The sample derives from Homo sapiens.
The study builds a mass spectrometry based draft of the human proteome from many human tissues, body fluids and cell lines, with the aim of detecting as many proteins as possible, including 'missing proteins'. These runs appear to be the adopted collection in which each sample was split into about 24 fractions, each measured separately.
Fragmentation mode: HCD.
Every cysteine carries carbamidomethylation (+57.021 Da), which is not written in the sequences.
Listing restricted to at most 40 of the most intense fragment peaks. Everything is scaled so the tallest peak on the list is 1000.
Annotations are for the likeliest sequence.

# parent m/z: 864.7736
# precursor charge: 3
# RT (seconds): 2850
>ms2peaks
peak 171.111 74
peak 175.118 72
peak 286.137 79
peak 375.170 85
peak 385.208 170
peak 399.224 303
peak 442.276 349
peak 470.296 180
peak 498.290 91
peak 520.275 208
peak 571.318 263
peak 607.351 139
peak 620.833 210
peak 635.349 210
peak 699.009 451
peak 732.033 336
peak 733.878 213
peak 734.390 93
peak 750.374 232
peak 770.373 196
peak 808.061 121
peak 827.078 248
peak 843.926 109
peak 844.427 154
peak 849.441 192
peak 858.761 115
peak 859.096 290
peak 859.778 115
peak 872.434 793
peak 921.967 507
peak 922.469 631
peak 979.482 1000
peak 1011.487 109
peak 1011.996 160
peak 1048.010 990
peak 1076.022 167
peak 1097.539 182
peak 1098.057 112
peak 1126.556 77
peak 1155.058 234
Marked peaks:
175.118 → y1+ +R
442.276 → y4+ +PGL
571.318 → y5+ +E
620.833 → y11++
733.878 → y13++ +PE
843.926 → y15++ +GY
872.434 → y16++ +G
921.967 → y17++ +V
979.482 → y18++ +D
1048.010 → y19++ +H
1097.539 → y20++ +V
1155.058 → y21++ +D
770.373 → y21+++
827.078 → y23+++ +GI
171.111 → b2+ +LG
399.224 → b4+ +ID
498.290 → b5+ +V
635.349 → b6+ +H
750.374 → b7+ +D
849.441 → b8+ +V
1126.556 → b11+ +GGY
1011.487 → b19++
1076.022 → b20++ +E
470.296 → a5+
607.351 → a6+
858.761 → prec-H2O+++
859.096 → prec-NH3+++
286.137 → int. GID
385.208 → int. GIDV
844.427 → y15++ isotope
922.469 → y17++ isotope
1011.996 → b19++ isotope
Best match: LGIDVHDVGGYPEGVERIDEPGLR
Reliability: 99%
Other candidates: none
Molecular formula: C113H178N32O38
Error: +0.4 ppm
Share of listed intensity explained: 85%
Protein match: Xaa-Pro dipeptidase (PEPD, P12955)
Neutral mass: 2591.299 Da